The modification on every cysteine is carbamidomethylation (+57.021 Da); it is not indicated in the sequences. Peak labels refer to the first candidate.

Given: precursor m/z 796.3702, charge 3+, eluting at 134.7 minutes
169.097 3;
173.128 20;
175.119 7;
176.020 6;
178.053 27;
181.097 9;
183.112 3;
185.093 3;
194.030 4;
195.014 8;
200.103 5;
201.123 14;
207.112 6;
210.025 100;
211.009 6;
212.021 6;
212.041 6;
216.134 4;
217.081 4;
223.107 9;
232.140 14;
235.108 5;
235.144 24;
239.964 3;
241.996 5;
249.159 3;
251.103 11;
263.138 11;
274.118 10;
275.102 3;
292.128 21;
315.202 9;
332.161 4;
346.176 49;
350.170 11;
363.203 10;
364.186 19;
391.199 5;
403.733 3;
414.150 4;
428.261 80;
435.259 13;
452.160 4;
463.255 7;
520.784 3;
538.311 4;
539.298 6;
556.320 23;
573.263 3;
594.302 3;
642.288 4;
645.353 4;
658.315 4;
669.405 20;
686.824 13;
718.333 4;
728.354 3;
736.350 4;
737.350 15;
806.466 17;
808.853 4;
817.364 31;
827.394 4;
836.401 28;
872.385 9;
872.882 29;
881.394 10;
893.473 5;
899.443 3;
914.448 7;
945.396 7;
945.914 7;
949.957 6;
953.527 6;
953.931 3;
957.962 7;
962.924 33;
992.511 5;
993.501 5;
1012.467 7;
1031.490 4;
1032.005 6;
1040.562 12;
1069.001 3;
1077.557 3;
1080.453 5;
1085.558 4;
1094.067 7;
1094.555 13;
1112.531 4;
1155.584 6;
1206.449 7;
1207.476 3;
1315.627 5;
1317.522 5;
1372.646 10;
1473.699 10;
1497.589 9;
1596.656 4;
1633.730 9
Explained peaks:
175.119 y_1
232.140 y_2
428.261 y_4
556.320 y_5
669.405 y_6
806.466 y_7
403.733 y_7²⁺
953.527 y_8
1040.562 y_9
520.784 y_9²⁺
1155.584 y_10
1315.627 y_11
658.315 y_11²⁺
1372.646 y_12
686.824 y_12²⁺
1473.699 y_13
737.350 y_13²⁺
1633.730 y_14
817.364 y_14²⁺
881.394 y_15²⁺
962.924 y_16²⁺
1012.467 y_17²⁺
201.123 b_2
364.186 b_3
463.255 b_4
539.298 y_5-NH3
808.853 y_14-NH3²⁺
872.385 y_15-H2O²⁺
872.882 y_15-NH3²⁺
183.112 b_2-H2O
346.176 b_3-H2O
173.128 a_2
435.259 a_4
207.112 internal-SF-CO
223.107 internal-SY-CO
235.108 internal-SF
235.144 internal-YV-CO
251.103 internal-SY
263.138 internal-YV
292.128 internal-YQ
332.161 internal-SYV-H2O
350.170 internal-SYV
391.199 internal-VYQ
452.160 internal-YQC
Putative peptide: LSYVYQCTGCDSFHLQPVGR (very strong, 99%)
Modifications: only the fixed ones
Formula: C104H155N29O32S2
Bond coverage: 17 of 19
Observed mass: 2386.089 Da
Order not shown by the fragments: L1-S2, P17-V18

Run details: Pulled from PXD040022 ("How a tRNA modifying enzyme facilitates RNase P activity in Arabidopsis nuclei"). The biological source of the sample is Nicotiana benthamiana. The study examines protein partners of Arabidopsis nuclear RNase P and RNase Z, focusing on the tRNA methyltransferase TRM1A. Tagged Arabidopsis TRM1A (CFP-HA) was transiently expressed in Nicotiana benthamiana leaves, alone or together with FLAG-tagged nuclear RNase Z (TRZ3), and co-purifying proteins were identified by immunoprecipitation and mass spectrometry in triplicate. Conditions of this sample: material: leaves; extract: immunoprecipitation. Protein digestion was performed with trypsin. The instrument in this experiment was Q Exactive.